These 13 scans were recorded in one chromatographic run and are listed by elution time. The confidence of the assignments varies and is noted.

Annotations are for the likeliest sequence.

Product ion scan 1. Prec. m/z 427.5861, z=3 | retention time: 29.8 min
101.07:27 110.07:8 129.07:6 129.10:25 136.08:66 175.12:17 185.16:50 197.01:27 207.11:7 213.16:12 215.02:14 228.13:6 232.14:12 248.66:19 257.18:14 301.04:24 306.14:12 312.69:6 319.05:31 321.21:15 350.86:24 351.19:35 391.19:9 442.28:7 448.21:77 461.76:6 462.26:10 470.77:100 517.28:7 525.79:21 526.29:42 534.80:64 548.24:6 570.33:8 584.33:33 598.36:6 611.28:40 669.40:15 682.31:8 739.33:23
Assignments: 101.07 [imm Q]; 175.12 [y1]; 185.16 [a2]; 213.16 [b2]; 232.14 [y2]; 461.76 [y8-H2O 2+]; 462.26 [y8-NH3 2+]; 470.77 [y8 2+]; 525.79 [y9-H2O 2+]; 526.29 [y9-NH3 2+]; 534.80 [y9 2+]; 584.33 [y10 2+]
Likeliest peptide: LVQPTKRPEGR 99%
Theoretical neutral mass: 1279.7361 Da
Matched intensity: 42%
Bonds covered: 5 of 10

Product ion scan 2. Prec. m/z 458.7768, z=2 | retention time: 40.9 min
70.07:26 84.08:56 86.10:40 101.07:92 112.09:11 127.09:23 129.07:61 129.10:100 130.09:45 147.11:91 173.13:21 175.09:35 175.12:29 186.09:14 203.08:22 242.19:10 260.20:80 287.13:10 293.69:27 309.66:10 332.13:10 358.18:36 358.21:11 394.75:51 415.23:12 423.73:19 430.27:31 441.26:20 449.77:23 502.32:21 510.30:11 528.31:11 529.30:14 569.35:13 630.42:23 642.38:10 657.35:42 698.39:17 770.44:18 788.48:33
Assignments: 84.08 [imm K-NH3]; 86.10 [imm L/I]; 101.07 [a2]; 129.07 [b2]; 129.10 [y1-H2O]; 130.09 [y1-NH3]; 147.11 [y1]; 186.09 [b3]; 242.19 [y2-H2O]; 260.20 [y2]; 287.13 [b4]; 394.75 [y7 2+]; 415.23 [b5]; 430.27 [y8 2+]; 449.77 [precursor-H2O 2+]; 502.32 [y4]; 510.30 [b6-H2O]; 528.31 [b6]; 630.42 [y5]; 657.35 [b7]; 770.44 [b8]; 788.48 [y7]
Likeliest peptide: GAGTKLELK 99%
Theoretical neutral mass: 915.5389 Da
Matched intensity: 71%
Bonds covered: 8 of 8

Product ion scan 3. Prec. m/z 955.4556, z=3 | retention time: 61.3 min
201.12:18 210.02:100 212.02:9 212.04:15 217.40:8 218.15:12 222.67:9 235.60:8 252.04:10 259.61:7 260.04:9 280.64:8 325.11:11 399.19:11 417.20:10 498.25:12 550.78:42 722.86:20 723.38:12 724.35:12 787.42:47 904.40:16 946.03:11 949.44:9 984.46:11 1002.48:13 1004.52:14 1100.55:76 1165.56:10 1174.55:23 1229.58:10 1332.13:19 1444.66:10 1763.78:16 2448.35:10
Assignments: 201.12 [b2]; 218.15 [y2]; 399.19 [b4-H2O]; 417.20 [b4]; 498.25 [b5-H2O]; 550.78 [y11 2+]; 787.42 [y8]; 949.44 [precursor-NH3 3+]; 1002.48 [y19 2+]; 1100.55 [y11]; 1165.56 [y22-H2O 2+]; 1174.55 [y22 2+]; 1332.13 [y25 2+]; 1444.66 [y14-NH3]; 1763.78 [b16]
Likeliest peptide: TVSEVSEQPKETSMTEPSEPGSKAEAK with an M+1 precursor 90%
Theoretical neutral mass: 2862.3441 Da
Matched intensity: 51%
Bonds covered: 7 of 26

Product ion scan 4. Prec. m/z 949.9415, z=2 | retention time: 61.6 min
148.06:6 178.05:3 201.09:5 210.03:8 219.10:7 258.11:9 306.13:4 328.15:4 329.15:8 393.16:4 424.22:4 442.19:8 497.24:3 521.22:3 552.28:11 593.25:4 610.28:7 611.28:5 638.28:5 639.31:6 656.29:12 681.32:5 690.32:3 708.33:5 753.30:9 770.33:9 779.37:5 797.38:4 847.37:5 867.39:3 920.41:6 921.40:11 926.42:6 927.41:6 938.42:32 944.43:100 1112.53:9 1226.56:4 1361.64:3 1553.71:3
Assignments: 552.28 [y4]; 639.31 [y5]; 708.33 [y6-H2O]; 779.37 [b8-H2O]; 797.38 [b8]
Likeliest peptide: VATGSFSFTWSSSYVDR with an M+2 precursor 60%; else RHC[+57.0215]SPDPSGIQQVM[+15.9949]AQA with an M+1 precursor 5%
More than one peptide fits the precursor and some of the fragments.

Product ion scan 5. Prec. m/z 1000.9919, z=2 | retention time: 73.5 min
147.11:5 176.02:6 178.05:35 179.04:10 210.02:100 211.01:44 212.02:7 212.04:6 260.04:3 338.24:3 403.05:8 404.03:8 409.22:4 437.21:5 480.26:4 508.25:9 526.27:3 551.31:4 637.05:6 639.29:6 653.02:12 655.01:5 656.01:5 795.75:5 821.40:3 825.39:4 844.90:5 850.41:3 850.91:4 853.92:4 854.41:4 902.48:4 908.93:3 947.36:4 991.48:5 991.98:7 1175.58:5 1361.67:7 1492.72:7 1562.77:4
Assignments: 147.11 [y1]; 409.22 [a4]; 437.21 [b4]; 480.26 [a5]; 508.25 [b5]; 551.31 [y4]; 639.29 [b6]; 825.39 [b8]; 844.90 [b16-H2O 2+]; 850.91 [y15 2+]; 902.48 [y7]; 991.48 [precursor-H2O 2+]; 991.98 [precursor-NH3 2+]; 1175.58 [y10]; 1361.67 [y12]; 1492.72 [y13]
Likeliest peptide: ALDHAMSVASDHN[+0.9840]VKEFK with an M+1 precursor 85%
Theoretical neutral mass: 1998.9469 Da
Matched intensity: 22%
Bonds covered: 8 of 17

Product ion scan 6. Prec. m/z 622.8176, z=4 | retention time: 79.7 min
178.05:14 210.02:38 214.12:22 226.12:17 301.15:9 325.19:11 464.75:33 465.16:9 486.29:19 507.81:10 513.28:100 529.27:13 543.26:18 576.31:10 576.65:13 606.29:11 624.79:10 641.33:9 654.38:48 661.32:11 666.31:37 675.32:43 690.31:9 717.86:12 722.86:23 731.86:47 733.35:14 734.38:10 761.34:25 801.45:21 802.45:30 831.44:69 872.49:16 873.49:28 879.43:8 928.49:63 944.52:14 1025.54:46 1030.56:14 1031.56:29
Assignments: none
Likeliest peptide: none found

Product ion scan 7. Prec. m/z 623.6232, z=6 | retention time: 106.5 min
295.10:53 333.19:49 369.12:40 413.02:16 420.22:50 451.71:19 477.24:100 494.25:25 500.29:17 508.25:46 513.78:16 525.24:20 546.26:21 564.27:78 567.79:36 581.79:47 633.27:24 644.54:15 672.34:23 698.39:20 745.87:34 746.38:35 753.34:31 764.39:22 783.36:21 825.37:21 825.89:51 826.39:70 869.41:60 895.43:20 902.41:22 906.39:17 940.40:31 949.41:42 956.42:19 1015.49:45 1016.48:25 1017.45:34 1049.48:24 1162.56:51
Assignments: 333.19 [y3]; 420.22 [y4]; 451.71 [b7 2+]; 477.24 [y5]; 508.25 [b8 2+]; 546.26 [y6-H2O]; 564.27 [y6]; 581.79 [b9 2+]; 746.38 [y8-H2O]; 753.34 [y14 2+]; 764.39 [y8]; 783.36 [y21 3+]; 895.43 [y9]; 902.41 [b7]; 1015.49 [b8]; 1162.56 [b9]
Likeliest peptide: KEKEEEELFPESERPEMLSEQEHMSISGSSAR with an M+1 precursor 45%; else KEKEEEELFPESER[+0.9840]PEMLSEQEHMSISGSSAR 35%

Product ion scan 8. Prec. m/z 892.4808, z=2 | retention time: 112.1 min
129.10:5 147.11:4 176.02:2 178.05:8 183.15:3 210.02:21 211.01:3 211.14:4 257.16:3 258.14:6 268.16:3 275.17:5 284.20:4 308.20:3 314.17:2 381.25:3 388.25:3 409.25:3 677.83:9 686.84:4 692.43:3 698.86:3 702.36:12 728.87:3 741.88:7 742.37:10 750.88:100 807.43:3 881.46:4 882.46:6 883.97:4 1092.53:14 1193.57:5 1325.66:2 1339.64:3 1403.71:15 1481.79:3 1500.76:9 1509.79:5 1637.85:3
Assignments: 129.10 [y1-H2O]; 147.11 [y1]; 183.15 [int LP-CO]; 211.14 [int LP]; 257.16 [y2-H2O]; 258.14 [y2-NH3]; 268.16 [int GLP]; 275.17 [y2]; 284.20 [b3]; 308.20 [int LPP]; 381.25 [b4]; 388.25 [y3]; 409.25 [int PPLT]; 692.43 [b7]; 702.36 [y12 2+]; 741.88 [y13-H2O 2+]; 742.37 [y13-NH3 2+]; 750.88 [y13 2+]; 807.43 [y14 2+]; 883.97 [precursor-NH3 2+]; 1092.53 [y9]; 1193.57 [y10]; 1325.66 [b12]; 1403.71 [y12]; 1481.79 [a14]; 1500.76 [y13]; 1509.79 [b14]; 1637.85 [b15]
Likeliest peptide: LGLPPLTPEQQEALQK and a sodium ion in place of a proton (+21.982 Da), position not fixed by the fragments 90%

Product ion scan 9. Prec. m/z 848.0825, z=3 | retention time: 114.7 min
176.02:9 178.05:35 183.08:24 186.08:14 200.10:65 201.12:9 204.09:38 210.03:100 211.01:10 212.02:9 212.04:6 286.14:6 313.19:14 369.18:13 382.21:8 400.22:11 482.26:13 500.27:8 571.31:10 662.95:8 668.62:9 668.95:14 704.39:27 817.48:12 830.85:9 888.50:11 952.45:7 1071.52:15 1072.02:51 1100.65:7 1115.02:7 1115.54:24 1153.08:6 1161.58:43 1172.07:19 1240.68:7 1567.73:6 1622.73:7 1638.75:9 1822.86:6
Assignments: 183.08 [b2-NH3]; 200.10 [b2]; 313.19 [b3]; 382.21 [b4-H2O]; 400.22 [b4]; 704.39 [y8]; 817.48 [y9]; 888.50 [y10]; 952.45 [y19 2+]; 1072.02 [y22 2+]; 1115.54 [y23 2+]; 1172.07 [y24 2+]; 1567.73 [y15]
Likeliest peptide: AQLSPAAAAGHC[+57.0215]SWN[+0.9840]MALGGGTATLK 75%

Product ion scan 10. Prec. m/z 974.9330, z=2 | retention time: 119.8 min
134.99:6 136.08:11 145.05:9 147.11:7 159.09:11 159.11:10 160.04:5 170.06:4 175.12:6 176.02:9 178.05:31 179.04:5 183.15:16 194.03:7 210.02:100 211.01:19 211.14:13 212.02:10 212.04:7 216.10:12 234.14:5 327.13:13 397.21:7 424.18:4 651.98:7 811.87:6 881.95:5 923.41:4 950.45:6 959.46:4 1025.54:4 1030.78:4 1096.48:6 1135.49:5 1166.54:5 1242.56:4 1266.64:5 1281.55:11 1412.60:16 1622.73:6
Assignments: 136.08 [imm Y]; 147.11 [y1]; 216.10 [b2]; 234.14 [y2]; 327.13 [b3]; 397.21 [y3]; 424.18 [b4]; 811.87 [y14 2+]; 950.45 [y8]; 1166.54 [y10]; 1281.55 [y11]; 1412.60 [y12]; 1622.73 [y14]
Likeliest peptide: NTQ[-17.0265]PIMDTDGSYFVYSK 65%; else N[-17.0265]TQPIMDTDGSYFVYSK 10%
The peaks do not settle the modification site.

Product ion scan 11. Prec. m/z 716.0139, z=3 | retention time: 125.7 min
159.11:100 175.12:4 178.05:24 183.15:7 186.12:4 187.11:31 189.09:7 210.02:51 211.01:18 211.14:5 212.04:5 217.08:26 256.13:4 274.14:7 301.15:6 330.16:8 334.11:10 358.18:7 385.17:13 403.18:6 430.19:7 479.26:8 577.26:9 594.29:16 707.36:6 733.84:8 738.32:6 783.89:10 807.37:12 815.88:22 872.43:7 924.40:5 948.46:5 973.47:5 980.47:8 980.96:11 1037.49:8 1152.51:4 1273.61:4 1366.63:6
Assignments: 159.11 [a2]; 183.15 [int LP-CO]; 186.12 [int GK]; 187.11 [b2]; 189.09 [int SE-CO]; 211.14 [int LP]; 217.08 [int SE]; 256.13 [b3-H2O]; 274.14 [b3]; 330.16 [int SEL]; 358.18 [int PIM[+15.9949]]; 385.17 [b4-H2O]; 403.18 [b4]; 577.26 [y5-NH3]; 594.29 [y5]; 707.36 [y6]; 738.32 [int PIM[+15.9949]HQD]; 783.89 [y13-CH4SO 2+]; 807.37 [y13-NH3 2+]; 815.88 [y13 2+]; 872.43 [y14 2+]; 980.47 [y16 2+]; 980.96 [y16 2+ M+1]; 1273.61 [y10]
Likeliest peptide: SVSELPIM[+15.9949]HQDWLNGKEF 80%; else SVSELPIMHQDW[+15.9949]LNGKEF 5%
The peaks do not settle the modification site.

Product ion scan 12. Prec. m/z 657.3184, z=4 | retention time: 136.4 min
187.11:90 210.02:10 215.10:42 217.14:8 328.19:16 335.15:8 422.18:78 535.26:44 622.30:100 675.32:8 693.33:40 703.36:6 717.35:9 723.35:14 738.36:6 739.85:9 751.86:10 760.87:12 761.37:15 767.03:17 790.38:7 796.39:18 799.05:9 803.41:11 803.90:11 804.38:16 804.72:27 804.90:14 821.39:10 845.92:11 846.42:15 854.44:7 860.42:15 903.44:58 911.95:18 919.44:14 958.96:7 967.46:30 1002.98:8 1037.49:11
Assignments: 187.11 [a2]; 215.10 [b2]; 328.19 [b3]; 335.15 [y2]; 422.18 [y3]; 535.26 [y4]; 622.30 [y5]; 675.32 [y6-H2O]; 693.33 [y6]; 821.39 [y7]; 919.44 [y17 2+]
Likeliest peptide: DVLMTQTPLSLPVSLGDQASISC[+57.0215]R, carrying a calcium ion in place of two protons (+37.947 Da) at an undetermined site 40%

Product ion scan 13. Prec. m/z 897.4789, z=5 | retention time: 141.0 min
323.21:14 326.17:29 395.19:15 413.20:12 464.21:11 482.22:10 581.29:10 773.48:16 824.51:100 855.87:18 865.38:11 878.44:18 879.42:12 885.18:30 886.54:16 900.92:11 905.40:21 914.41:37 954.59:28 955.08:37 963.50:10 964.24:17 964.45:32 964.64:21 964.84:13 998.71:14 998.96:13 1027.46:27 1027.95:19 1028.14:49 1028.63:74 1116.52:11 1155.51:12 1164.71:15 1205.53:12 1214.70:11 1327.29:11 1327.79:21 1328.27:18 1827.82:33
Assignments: 323.21 [int PPK]; 326.17 [int VPE]; 413.20 [int PEVS]; 773.48 [y7]; 824.51 [y15 2+]; 885.18 [y24 3+]; 954.59 [y17 2+]; 955.08 [y17 2+ M+1]; 964.45 [b16 2+]
Likeliest peptide: IVPR[+14.0157]DC[+57.0215]GC[+57.0215]KPC[+57.0215]IC[+57.0215]TVPEVSSVFIFPPKPKDVLTITLTPK 15%; else IVPRDC[+57.0215]GC[+57.0215]K[+14.0157]PC[+57.0215]IC[+57.0215]TVPEVSSVFIFPPKPKDVLTITLTPK 10%; else IVPRD[+14.0157]C[+57.0215]GC[+57.0215]KPC[+57.0215]IC[+57.0215]TVPEVSSVFIFPPKPKDVLTITLTPK 5%
The peaks do not settle the modification site.

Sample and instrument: The study's record names Homo sapiens and Mus musculus. Protease used: trypsin. Instrument for these spectra: Q Exactive.